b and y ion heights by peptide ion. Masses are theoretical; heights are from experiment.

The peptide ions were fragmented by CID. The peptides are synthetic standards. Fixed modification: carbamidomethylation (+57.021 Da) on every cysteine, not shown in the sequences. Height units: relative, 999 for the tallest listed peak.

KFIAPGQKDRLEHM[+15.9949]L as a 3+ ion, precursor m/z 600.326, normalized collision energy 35
276.171	20	b2
279.137	30	y2
371.716	30	b7^2
389.255	20	b3
407.716	10	y6^2
416.196	40	y3
460.292	60	b4
465.229	20	y7^2
493.277	20	b9^2
529.277	30	y8^2
545.239	30	y4
571.327	30	b10^2
670.343	290	y11^2
692.391	60	b12^2
705.862	150	y12^2
742.425	20	b7
760.920	190	b13^2
762.404	490	y13^2
814.424	20	y6
834.438	130	b14^2
835.938	999	y14^2
870.520	10	b8

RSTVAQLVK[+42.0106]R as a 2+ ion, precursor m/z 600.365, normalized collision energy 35
175.119	130	y1
244.140	30	b2
258.150	10	b5^2
322.180	10	b6^2
345.224	110	y2
378.722	40	b7^2
428.256	30	b8^2
444.293	150	y3
513.309	30	b9^2
515.294	150	b5
522.314	10	y9^2
557.377	130	y4
643.352	290	b6
685.436	110	y5
756.473	629	y6
855.541	999	y7
956.589	290	y8
1025.610	729	b9
1043.621	629	y9

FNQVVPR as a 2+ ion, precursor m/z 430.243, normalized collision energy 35
175.119	160	y1
235.658	20	y4^2
262.119	470	b2
272.172	999	y2
299.687	190	y5^2
356.709	160	y6^2
371.240	799	y3
390.177	370	b3
470.309	829	y4
489.246	350	b4
588.314	420	b5
598.367	739	y5
685.367	50	b6
712.410	40	y6

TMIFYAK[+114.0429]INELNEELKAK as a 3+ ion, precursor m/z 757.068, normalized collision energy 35
233.095	160	b2
346.245	140	y3
359.211	10	y6^2
416.232	20	y7^2
459.329	40	y4
472.774	30	y8^2
485.247	10	b7^2
493.248	60	b4
537.295	20	y9^2
541.789	20	b8^2
588.372	50	y5
594.317	120	y10^2
598.810	30	b9^2
650.859	60	y11^2
656.311	40	b5
663.332	40	b10^2
717.414	50	y6
719.874	100	b11^2
727.348	160	b6
771.928	170	y12^2
776.895	10	b12^2
807.446	360	y13^2
831.457	80	y7
841.416	40	b13^2
888.978	659	y14^2
905.938	60	b14^2
944.541	50	y8
962.480	969	b15^2
969.486	30	b7
1019.054	999	y16^2
1026.527	30	b16^2
1062.046	40	b17^2
1073.584	20	y9
1082.570	30	b8
1084.575	50	y17^2
1187.627	40	y10
1196.613	10	b9
1300.711	30	y11

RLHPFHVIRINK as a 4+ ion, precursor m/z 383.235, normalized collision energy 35
147.113	20	y1
204.129	30	b3^2
252.656	10	b4^2
270.192	30	b2
326.190	10	b5^2
371.750	40	y6^2
374.240	100	y3
375.229	999	y9^3
394.719	30	b6^2
407.251	350	b3
440.280	200	y7^2
444.254	10	b7^2
458.610	20	y11^3
461.942	140	b11^3
513.814	80	y8^2
562.340	90	y9^2
643.425	20	y5
651.373	20	b5
742.493	10	y6

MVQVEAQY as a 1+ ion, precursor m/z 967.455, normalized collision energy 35
359.175	150	b3
458.243	140	b4
510.219	50	y4
587.286	380	b5
609.288	70	y5
658.323	819	b6
737.346	110	y6
786.381	999	b7

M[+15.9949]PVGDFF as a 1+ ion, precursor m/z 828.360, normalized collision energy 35
245.095	30	b2
313.155	110	y2
344.164	190	b3
401.185	70	b4
428.182	10	y3
485.203	50	y4
516.212	430	b5
584.271	180	y5
663.281	999	b6
681.324	160	y6